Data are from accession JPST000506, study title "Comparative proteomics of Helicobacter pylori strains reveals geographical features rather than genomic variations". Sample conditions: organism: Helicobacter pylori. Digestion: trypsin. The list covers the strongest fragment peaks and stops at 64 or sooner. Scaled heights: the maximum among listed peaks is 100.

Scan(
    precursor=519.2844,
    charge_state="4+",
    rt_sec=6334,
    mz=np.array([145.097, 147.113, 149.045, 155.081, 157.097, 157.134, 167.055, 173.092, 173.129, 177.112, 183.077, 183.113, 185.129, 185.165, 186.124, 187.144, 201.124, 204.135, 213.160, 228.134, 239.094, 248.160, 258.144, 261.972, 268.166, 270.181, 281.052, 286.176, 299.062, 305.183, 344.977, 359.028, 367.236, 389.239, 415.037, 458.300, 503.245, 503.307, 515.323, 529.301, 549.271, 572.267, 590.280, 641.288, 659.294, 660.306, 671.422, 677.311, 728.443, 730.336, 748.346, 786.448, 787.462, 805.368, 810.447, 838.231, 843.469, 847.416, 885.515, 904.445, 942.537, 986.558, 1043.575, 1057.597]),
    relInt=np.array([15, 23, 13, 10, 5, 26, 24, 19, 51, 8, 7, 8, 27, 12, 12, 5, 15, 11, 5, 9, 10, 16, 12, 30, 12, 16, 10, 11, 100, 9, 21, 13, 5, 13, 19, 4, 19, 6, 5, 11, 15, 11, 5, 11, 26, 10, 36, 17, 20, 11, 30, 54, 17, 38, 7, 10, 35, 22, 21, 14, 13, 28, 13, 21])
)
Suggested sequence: [+57.0215]-KTTDSSAGVLATVDGRPITK (65%); alternatively K[+57.0215]TTDSSAGVLATVDGRPITK (20%); alternatively something else (15%)
Same sequence; the site is what is uncertain.
Taxon: Helicobacter pylori; Neutral mass: 2073.108 Da
Explained peaks for the leading candidate:
- y1, 147.11
- b1, 186.12
- int(AGV), 228.13
- y2, 248.16
- int(LAT-H2O), 268.17
- int(GVL), 270.18
- int(LAT), 286.18
- y4, 458.30
- b4, 503.25
- y10^2, 529.30
- b5-H2O, 572.27
- b5, 590.28
- b6-H2O, 659.29
- y6, 671.42
- b6, 677.31
- b7-H2O, 730.34
- b7, 748.35
- y7, 786.45
- b8, 805.37
- y8, 885.52
- b9, 904.45
- y9, 986.56
- y10, 1057.60